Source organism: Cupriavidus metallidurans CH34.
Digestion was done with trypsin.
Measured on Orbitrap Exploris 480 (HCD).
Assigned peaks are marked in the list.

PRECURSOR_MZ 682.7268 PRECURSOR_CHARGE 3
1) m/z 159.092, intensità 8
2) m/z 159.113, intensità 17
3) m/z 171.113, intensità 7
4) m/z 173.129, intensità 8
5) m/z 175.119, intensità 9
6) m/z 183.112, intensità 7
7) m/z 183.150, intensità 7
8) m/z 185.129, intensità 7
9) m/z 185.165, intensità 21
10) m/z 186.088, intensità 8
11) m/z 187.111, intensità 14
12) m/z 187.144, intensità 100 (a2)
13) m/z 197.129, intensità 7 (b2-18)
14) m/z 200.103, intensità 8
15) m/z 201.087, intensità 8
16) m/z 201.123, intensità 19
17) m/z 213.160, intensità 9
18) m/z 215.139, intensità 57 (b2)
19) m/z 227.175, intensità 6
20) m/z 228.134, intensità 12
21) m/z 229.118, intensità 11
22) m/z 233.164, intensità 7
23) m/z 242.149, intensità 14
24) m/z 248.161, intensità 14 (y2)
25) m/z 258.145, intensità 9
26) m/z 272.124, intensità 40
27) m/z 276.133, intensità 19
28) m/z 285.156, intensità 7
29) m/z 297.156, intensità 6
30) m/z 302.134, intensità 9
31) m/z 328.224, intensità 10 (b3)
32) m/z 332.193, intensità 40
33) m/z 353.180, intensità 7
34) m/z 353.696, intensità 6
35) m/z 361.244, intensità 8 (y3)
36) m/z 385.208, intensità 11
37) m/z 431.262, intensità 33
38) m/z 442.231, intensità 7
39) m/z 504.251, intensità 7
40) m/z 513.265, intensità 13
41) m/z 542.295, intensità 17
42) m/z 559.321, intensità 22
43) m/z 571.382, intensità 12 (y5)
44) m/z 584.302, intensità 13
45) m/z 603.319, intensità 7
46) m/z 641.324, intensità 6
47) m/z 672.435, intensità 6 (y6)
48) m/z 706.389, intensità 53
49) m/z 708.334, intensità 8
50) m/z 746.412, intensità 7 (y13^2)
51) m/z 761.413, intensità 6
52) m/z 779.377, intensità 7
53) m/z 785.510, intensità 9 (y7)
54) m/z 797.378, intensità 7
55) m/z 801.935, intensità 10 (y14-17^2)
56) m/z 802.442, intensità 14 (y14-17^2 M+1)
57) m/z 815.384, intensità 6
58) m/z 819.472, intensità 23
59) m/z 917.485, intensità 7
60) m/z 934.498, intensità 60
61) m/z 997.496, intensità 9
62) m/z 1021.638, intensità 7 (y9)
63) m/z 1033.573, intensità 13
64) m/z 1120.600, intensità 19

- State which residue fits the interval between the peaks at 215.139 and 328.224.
  With a residue mass of 113.084, leucine or isoleucine (L/I) matches the gap of 113.085.

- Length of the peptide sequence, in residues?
  The peptide is 18 residues long.

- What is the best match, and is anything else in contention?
  TLLVQYSGYHVITPLLTK, 99%

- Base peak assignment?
  You are looking at a2 at m/z 187.144, which corresponds to the first 2 residues (TL), charge 1+, minus CO.